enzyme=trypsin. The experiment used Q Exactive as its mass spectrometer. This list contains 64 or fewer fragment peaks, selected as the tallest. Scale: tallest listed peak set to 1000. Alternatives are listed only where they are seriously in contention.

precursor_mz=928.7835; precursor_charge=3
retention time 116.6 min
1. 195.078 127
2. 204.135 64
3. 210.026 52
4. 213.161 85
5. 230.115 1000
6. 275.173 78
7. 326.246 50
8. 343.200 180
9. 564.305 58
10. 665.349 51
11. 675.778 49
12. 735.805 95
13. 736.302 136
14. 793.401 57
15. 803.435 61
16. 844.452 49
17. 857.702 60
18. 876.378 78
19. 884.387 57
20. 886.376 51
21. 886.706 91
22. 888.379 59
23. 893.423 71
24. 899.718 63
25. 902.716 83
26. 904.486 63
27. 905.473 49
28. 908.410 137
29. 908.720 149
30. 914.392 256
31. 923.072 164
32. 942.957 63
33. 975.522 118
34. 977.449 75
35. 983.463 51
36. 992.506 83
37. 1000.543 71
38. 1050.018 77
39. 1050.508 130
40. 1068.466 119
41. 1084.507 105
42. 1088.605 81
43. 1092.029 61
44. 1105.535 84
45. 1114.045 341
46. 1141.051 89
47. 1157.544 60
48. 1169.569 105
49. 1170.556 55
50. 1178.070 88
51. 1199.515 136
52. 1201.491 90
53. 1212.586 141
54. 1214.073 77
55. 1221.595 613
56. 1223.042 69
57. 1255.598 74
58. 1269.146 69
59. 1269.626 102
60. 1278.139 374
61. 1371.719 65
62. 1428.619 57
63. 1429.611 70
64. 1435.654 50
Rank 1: not identified